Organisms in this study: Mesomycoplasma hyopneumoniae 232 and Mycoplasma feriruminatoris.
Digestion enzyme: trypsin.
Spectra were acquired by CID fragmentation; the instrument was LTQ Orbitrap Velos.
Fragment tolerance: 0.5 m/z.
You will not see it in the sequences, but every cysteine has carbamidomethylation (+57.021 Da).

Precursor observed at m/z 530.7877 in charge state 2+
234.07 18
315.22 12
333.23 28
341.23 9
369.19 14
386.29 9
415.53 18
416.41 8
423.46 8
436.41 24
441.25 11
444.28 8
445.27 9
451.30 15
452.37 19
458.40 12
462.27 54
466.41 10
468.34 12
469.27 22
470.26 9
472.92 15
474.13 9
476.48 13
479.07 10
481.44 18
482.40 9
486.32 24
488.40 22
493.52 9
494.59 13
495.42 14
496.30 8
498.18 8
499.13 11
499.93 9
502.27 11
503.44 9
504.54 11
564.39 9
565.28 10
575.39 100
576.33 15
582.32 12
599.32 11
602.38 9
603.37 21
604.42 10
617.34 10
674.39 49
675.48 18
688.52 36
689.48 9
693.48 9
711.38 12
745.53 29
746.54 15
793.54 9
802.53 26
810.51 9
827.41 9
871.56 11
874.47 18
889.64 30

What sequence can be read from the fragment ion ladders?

Precursor neutral mass is 1059.561 Da (m/z 530.7877, charge state 2+).

y-ion series, C-terminus onward, starting at 19.018 (water plus a proton):
y2 234.07: +215.05 = perhaps K/Q + S, or N + T (order unknown)
y3 333.23: +99.16 = V
y4 462.27: +129.04 = E
y5 575.39: +113.12 = L/I
y6 688.52: +113.13 = L/I
y7 802.53: +114.01 = N
y8 889.64: +87.11 = S
Subtracting the last y ion from MH+: 170.93 = perhaps G + N (order unknown)

From a start of one proton (1.007), the b ions read from the N-terminal end:
b 486.32: +485.31 = a gap of unknown composition
b 599.32: +113.00 = L/I
b 827.41: +228.09 = perhaps D + L/I, or E + V, or M + P, or N + N (order unknown)
Between the last b ion and the whole peptide (MH+ - H2O): 215.15 = perhaps K/Q + S, or N + T (order unknown)

Putting the steps together: {170.93}SNLLEV{215.05}. This is not a full sequence. Mass does not tell L from I, so L stands for either.

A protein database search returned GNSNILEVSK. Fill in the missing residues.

170.93: GN, 171.064 by calculation
215.05: SK, 215.127 by calculation
Total: 1059.556 Da calculated, 1059.561 Da from the precursor.

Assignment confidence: 0.99
Peak annotations: 575.39 [y5+] | 462.27 [y4+] | 688.52 [y6+] | 889.64 [y8+] | 333.23 [y3+] | 802.53 [y7+] | 486.32 [b5+] | 469.27 [b5-NH3+] | 234.07 [y2+] | 576.33 [y5+ iso1] | 315.22 [y3-H2O+] | 711.38 [b7-NH3+] | 582.32 [b6-NH3+] | 871.56 [y8-H2O+] | 599.32 [b6+] | 827.41 [b8+] | 689.48 [y6+ iso1] | 445.27 [y4-NH3+ or y8++] | 470.26 [b5-NH3+ iso1] | 444.28 [y4-H2O+]